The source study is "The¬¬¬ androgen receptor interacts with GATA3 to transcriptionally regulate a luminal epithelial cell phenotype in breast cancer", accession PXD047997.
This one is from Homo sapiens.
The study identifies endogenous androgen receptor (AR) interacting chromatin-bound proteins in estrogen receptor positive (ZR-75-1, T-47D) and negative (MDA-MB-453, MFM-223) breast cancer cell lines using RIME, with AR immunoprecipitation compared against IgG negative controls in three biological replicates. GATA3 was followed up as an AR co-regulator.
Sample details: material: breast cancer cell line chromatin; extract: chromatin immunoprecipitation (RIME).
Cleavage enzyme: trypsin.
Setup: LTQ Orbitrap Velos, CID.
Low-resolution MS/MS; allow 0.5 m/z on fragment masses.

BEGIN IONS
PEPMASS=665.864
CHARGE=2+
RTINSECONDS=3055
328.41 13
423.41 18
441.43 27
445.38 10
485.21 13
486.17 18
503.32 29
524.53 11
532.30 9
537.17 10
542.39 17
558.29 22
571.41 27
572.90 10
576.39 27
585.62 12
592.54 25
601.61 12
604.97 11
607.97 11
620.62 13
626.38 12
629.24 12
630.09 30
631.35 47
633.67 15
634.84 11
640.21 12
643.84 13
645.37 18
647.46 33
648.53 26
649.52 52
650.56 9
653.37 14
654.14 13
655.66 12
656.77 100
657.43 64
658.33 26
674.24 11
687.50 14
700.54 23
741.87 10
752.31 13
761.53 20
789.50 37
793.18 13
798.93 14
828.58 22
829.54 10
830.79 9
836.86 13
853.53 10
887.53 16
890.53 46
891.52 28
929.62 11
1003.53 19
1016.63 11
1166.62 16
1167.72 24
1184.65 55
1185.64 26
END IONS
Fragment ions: 328.41 b3, 423.41 b4-H2O, 441.43 b4, 503.32 y4, 524.53 b5-H2O, 542.39 b5, 631.35 y5, 656.77 parent-H2O++, 700.54 b7, 789.50 y7, 828.58 b8, 829.54 b8 iso1, 890.53 y8, 891.52 y8 iso1, 1003.53 y9, 1167.72 b11-NH3, 1184.65 b11, 1185.64 b11 iso1
Sequence: IITITGTQDQIQ 99%
Mods: none; Elemental formula: C57H99N15O21; Theoretical neutral mass: 1329.7140 Da; Bond coverage: 6 of 11; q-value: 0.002; Protein match: Heterogeneous nuclear ribonucleoprotein K (HNRNPK, P61978); Position in protein: 434-445; Organism: Homo sapiens; Precursor neutral mass: 1329.713 Da; Order not shown by the fragments: I1-T3, G6-T7, D9-I11